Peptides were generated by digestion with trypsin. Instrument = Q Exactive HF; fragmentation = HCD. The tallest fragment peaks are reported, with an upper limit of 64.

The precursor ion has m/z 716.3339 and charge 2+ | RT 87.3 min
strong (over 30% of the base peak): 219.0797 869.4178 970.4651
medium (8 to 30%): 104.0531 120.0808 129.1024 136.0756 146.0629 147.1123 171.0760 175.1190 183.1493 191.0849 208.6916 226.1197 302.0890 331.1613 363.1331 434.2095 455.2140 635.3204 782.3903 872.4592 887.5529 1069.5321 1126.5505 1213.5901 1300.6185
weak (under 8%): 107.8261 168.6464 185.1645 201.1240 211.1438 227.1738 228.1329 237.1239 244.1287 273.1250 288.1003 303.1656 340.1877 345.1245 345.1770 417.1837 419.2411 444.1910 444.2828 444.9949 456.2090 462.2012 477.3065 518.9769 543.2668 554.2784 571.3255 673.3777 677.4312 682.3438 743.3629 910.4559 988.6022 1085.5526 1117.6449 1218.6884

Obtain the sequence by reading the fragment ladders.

With m/z 716.3339 and charge 2+, the precursor has a neutral mass of 1430.653 Da.

We read the y series from the C-terminus, starting from water plus a proton (19.018):
y1 175.1190: +156.1012 = R
y3 419.2411: +244.1221 = a gap, perhaps F + P, or L/I + M
y5 635.3204: +216.0793 = a gap, perhaps D + T, or E + S
y6 782.3903: +147.0699 = F
y7 869.4178: +87.0275 = S
y8 970.4651: +101.0473 = T
y9 1069.5321: +99.0670 = V
y10 1126.5505: +57.0184 = G
y11 1213.5901: +87.0396 = S
y12 1300.6185: +87.0284 = S
From the final y ion to the whole peptide (MH+): 131.04 = M

From the N-terminus, the b series, with one proton (1.007) as its origin:
b2 219.0797: +218.0724 = a gap, perhaps A + M(+15.99), or M + S
b4 363.1331: +144.0534 = a gap, perhaps G + S
b5 462.2012: +99.0681 = V

Together the steps give MSSGVTSF[216.0793][244.1221]R, with each open stretch written as its mass.

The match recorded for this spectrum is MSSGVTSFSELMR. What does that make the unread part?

SE weighs 216.075, for the gap of 216.0793.
LM weighs 244.125, for the gap of 244.1221.
Whole peptide: calculated 1430.653 Da, measured 1430.653.

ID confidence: high
Assigned peaks: 970.4651 y8, 869.4178 y7, 219.0797 b2, 782.3903 y6, 1213.5901 y11, 104.0531 Imm-M, 635.3204 y5, 434.2095 a5, 1126.5505 y10, 1300.6185 y12, 191.0849 a2, 1069.5321 y9, 331.1613 int. SSGV, 175.1190 y1, 363.1331 b4, 120.0808 Imm-F, 226.1197 int. SGV-H2O, 345.1245 b4-H2O, 462.2012 b5, 444.1910 b5-H2O, 288.1003 b3-H2O, 244.1287 int. SGV, 419.2411 y3, 201.1240 int. VT, 345.1770 int. SGVT
Looks chimeric with: DMPLEDVQVETPITVTTKK (3+), giving 147.1123 y1, 477.3065 y4, 887.5529 y8, 988.6022 y9, 1117.6449 y10